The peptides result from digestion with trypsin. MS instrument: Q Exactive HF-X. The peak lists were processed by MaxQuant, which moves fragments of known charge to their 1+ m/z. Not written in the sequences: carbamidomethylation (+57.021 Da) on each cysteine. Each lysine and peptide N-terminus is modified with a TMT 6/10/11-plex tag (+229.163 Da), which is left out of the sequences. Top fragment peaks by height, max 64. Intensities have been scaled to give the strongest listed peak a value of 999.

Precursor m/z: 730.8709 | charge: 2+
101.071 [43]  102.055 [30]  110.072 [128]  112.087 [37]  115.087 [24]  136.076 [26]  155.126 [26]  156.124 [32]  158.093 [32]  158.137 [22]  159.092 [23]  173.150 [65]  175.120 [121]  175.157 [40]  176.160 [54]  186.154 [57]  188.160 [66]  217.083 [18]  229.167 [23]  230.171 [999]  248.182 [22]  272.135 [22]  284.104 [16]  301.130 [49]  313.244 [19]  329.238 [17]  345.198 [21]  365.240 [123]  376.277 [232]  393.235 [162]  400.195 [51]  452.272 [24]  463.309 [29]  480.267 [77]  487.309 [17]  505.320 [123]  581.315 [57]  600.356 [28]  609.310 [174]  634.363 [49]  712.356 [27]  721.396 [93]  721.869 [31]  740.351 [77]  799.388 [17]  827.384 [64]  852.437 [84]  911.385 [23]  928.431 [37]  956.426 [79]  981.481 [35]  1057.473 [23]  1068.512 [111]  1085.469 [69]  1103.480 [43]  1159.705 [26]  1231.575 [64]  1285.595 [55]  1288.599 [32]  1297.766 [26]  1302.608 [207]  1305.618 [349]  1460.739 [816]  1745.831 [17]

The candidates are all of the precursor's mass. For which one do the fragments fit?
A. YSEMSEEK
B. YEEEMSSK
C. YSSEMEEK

Answer: A (YSEMSEEK). b and y ion matches: 14 for A, 6 for B and 10 for C.

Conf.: very strong, 99%
Matched peaks: {"102.055": "immonium E", "136.076": "immonium Y", "230.171": "intact tag", "365.240": "a1", "376.277": "y1", "393.235": "b1", "452.272": "a2", "480.267": "b2", "487.309": "y2-H2O", "505.320": "y2", "581.315": "a3", "609.310": "b3", "634.363": "y3", "712.356": "a4", "721.396": "y4", "721.869": "prec-H2O^2+", "740.351": "b4", "799.388": "a5", "827.384": "b5", "852.437": "y5", "928.431": "a6", "956.426": "b6", "981.481": "y6", "1057.473": "a7", "1068.512": "y7", "1085.469": "b7", "1460.739": "prec"}